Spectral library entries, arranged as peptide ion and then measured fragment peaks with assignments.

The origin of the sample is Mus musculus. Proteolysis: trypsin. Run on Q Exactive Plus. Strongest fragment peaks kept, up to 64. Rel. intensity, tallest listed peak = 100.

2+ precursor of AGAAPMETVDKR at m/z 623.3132
86.097 20
97.484 4
101.071 8 (a2)
109.065 3
110.070 4
115.086 11 (internal AA-28)
129.065 12 (b2)
129.102 18
130.085 3
136.075 5
143.081 12 (internal AA)
147.112 10
153.101 5
155.081 23
167.054 3
169.096 3 (internal AP)
175.118 20 (y1)
200.082 3
200.101 93 (b3)
201.120 6 (internal TV)
215.139 4
219.969 8
225.042 3
226.116 13
229.098 4 (internal PM)
239.092 4
239.114 3
243.144 24 (a4)
271.138 14 (b4)
297.153 3 (internal GAAP)
302.175 3
303.212 58 (y2)
358.142 5 (internal PME)
364.206 3
389.212 4
418.237 8 (y3)
469.821 3
488.247 53 (y8^2)
490.257 14
514.771 3
517.303 4 (y4)
523.766 4 (y9^2)
550.790 4
557.293 3
603.340 11
618.351 16 (y5)
673.285 9 (internal PMETVD)
745.417 21
747.395 24 (y6)
878.436 21 (y7)
975.487 100 (y8)
976.322 3
1006.482 3
1046.516 3 (y9)
Confidence in the match: 0.90

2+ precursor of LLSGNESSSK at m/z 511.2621
72.081 4
74.061 7
84.045 5 (immonium E-18)
84.081 8 (immonium K-17)
86.097 100 (immonium L/I)
87.056 4 (immonium N)
97.485 1
101.071 5
102.055 5 (immonium E)
110.071 16
115.123 3
120.081 3
129.102 10 (y1-18)
130.086 4 (y1-17)
136.075 8
145.061 2 (internal SG)
147.112 5 (y1)
156.077 2
166.086 3
173.128 1 (internal LS-28)
175.118 5
178.053 2
179.037 2
185.091 1
199.180 67 (a2)
201.123 3 (internal LS)
210.025 5
223.107 3
227.175 14 (b2)
234.144 4 (y2)
244.164 2
252.109 7
266.159 1
271.150 4
280.139 1
283.104 1 (internal GNE-18)
284.170 3
301.114 1 (internal GNE)
321.176 6 (y3)
339.141 3
341.217 1
345.224 6
385.224 3
388.145 1 (internal SGNE)
408.209 9 (y4)
451.624 2
475.175 1
496.261 5
527.171 1
531.285 1
537.248 3 (y5)
618.320 6
651.289 3 (y6)
689.357 3
708.314 9 (y7)
721.344 3
729.343 1
746.383 2
777.336 5 (y8-18)
778.324 3 (y8-17)
795.345 61 (y8)
805.319 4
890.412 2 (y9-18)
908.428 9 (y9)
Confidence in the match: 0.99

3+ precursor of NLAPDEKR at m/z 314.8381
70.066 70 (immonium P)
72.081 3
74.061 8
84.045 11 (immonium E-18)
84.081 13 (immonium K-17)
85.040 3
86.097 50 (immonium L/I)
87.056 19 (a1)
88.040 12 (immonium D)
91.054 10
97.495 3
102.055 5 (immonium E)
112.076 4
112.087 5 (immonium R-17)
113.107 3
115.123 10
116.071 4
123.080 3
129.102 17
130.086 16
139.075 3
141.102 24 (internal AP-28)
143.597 3 (y2-17^2)
147.113 3
149.023 4
155.118 13
157.133 11 (internal LA-28)
166.086 12
169.097 4 (internal AP)
175.119 33 (y1)
183.099 3
183.113 12
184.096 3
185.129 3 (internal LA)
199.113 10
200.139 30 (a2)
207.626 91 (y3-18^2)
210.024 4
213.087 19 (internal PD)
216.631 33 (y3^2)
225.113 3
228.134 8 (b2)
237.125 15
250.992 4
256.117 9
265.118 13
277.141 5
278.987 10
280.152 8
286.185 3 (y2-17)
296.148 14
296.185 4
297.147 9
297.181 10
303.214 23 (y2)
322.671 100 (y5^2)
342.129 3 (internal PDE)
358.190 20 (y6^2)
407.193 29
432.254 22 (y3)
443.235 3
477.197 22
547.282 43 (y4)
644.335 20 (y5)
Confidence in the match: 0.99

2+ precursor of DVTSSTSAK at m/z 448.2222
66.226 3
70.066 8
72.081 26 (immonium V)
74.061 10 (immonium T)
84.045 5
84.081 27 (immonium K-17)
86.097 8
88.040 6 (a1)
91.058 2
97.493 3
101.107 2 (immonium K)
102.055 3
110.071 10
112.087 5
115.123 6
127.087 3
129.102 51 (y1-18)
130.086 7 (y1-17)
134.027 6
136.076 3
142.086 6
143.118 17
144.080 3
147.113 16 (y1)
158.092 3
169.097 6
170.081 2
171.113 6
173.092 3
175.119 25
185.092 6
187.107 100 (a2)
187.143 18
189.087 2
211.009 5
215.102 16 (b2)
215.139 9
216.134 10
218.060 2
218.150 2 (y2)
232.141 10
234.144 51
249.054 22
276.101 20
305.182 6 (y3)
345.191 20
346.226 5
358.193 3
360.029 3
361.026 7
362.026 15
389.154 3
406.228 5 (y4)
430.214 9
431.192 10
493.259 9 (y5)
494.202 3
580.290 16 (y6)
590.307 3
621.244 9
660.295 9
681.341 44 (y7)
701.354 6
724.290 3
Confidence in the match: 0.99

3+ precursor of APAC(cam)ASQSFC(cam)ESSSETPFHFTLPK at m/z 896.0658
187.143 12
199.071 14
226.153 27 (y2-18)
227.174 16
232.073 13 (internal AC(cam))
244.164 100 (y2)
260.196 15
290.080 21 (internal C(cam)E)
329.126 27 (internal PAC(cam))
400.163 22 (b4)
443.204 16 (a5)
458.301 14 (y4)
471.196 15 (b5)
493.777 17 (y8^2)
615.261 15
686.285 16 (b7)
701.297 15
742.419 15 (y6)
743.388 20 (internal PFHFTL)
878.413 21
913.495 18
920.394 42 (b9)
977.493 59
986.549 84 (y8)
1087.587 48 (y9)
1090.573 18
1109.541 19
1299.695 17
1303.659 23 (y11)
1390.676 22 (y12)
1391.717 20
1477.728 22 (y13)
Confidence in the match: 0.98